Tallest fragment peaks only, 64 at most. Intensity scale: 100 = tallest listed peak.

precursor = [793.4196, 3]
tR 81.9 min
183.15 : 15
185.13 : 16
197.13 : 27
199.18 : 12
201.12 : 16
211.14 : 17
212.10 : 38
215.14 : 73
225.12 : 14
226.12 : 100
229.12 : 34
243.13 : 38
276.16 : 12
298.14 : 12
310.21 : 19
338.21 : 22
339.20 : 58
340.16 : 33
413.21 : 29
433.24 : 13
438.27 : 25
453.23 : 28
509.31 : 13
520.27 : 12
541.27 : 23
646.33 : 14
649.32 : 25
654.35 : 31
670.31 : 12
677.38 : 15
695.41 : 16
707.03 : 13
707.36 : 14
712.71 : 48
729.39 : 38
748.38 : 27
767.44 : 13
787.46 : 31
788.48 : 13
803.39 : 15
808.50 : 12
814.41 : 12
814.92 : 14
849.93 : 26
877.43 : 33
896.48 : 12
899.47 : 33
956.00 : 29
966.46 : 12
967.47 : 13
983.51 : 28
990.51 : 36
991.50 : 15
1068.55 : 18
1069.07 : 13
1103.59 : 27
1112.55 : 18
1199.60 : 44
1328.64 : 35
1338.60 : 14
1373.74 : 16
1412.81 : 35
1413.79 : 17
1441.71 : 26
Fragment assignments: [(215.14, "a2+"), (225.12, "b2-H2O+"), (243.13, "b2+"), (276.16, "y2+"), (339.20, "internal LPQ"), (413.21, "y3+"), (438.27, "internal PQLV"), (509.31, "internal PQLVA"), (541.27, "y4+"), (654.35, "y5+"), (712.71, "y19+++"), (767.44, "y6+"), (814.41, "y14++"), (814.92, "y14++ isotope"), (849.93, "y15++"), (896.48, "y7+"), (899.47, "y16++"), (956.00, "y17++"), (983.51, "y8+"), (1068.55, "y19++"), (1112.55, "y9+"), (1199.60, "y10+"), (1328.64, "y11+"), (1441.71, "y12+")]
Putative peptide: ELPQLVASVIESESEILQHEK (high, 99%)
Mods: none | Matched intensity: 43% | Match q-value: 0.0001 | From protein: Ubiquitin protein ligase E3 component n-recognin 4 (UBR4, A0AAA9TU63) | Protein positions: 115-135 | Order not fixed by the main ion series: E1-L2, P3-Q4, S8-V9, E20-K21

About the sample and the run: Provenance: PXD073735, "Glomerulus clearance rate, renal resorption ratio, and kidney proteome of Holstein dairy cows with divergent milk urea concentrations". Species sampled: Bos taurus. Conditions of this sample: strain: German Holstein; material: kidney cortex and medulla; medium: total mixed ration, 15% crude protein. Peptides were generated by digestion with trypsin. Run on Q Exactive HF.